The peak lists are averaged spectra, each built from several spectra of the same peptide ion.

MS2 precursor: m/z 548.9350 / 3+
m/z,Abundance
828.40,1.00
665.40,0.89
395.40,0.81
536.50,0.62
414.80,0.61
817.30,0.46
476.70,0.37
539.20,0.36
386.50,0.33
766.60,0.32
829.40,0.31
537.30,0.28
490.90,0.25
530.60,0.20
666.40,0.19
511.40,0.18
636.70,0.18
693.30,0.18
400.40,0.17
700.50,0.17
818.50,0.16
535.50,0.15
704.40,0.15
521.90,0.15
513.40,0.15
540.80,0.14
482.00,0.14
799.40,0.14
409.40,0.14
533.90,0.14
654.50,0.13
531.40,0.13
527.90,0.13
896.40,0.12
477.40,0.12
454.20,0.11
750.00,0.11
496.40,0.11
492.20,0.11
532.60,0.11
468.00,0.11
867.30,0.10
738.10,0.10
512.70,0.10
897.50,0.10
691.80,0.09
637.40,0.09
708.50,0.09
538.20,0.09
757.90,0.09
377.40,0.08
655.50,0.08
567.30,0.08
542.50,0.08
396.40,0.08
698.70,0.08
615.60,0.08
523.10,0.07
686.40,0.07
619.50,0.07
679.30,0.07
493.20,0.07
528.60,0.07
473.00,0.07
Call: LGSHGDSYYEYLLK - confident
PTMs: none
Chemical formula: C76H109N17O24
Monoisotopic mass: 1643.7831 Da
Share of listed intensity explained: 51%
Stretches of unproven order: S3-H4, G5-D6
Fragment annotation:
| m/z | ion |
|---|---|
| 395.40 | b4 |
| 396.40 | b4 isotope |
| 409.40 | b8++ |
| 414.80 | y6++ |
| 490.90 | b9++ |
| 496.40 | y7++ |
| 536.50 | y4 |
| 567.30 | b6 |
| 636.70 | b11++ |
| 665.40 | y5 |
| 666.40 | y5 isotope |
| 693.30 | b12++ |
| 738.10 | y12++ |
| 750.00 | b13++ |
| 766.60 | y13++ |
| 817.30 | b8 |
| 828.40 | y6 |
| 829.40 | y6 isotope |

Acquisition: The sample under study is from Schizosaccharomyces pombe. Peptide fragmentation: CID. MS2 resolution: low (0.5 m/z tolerance).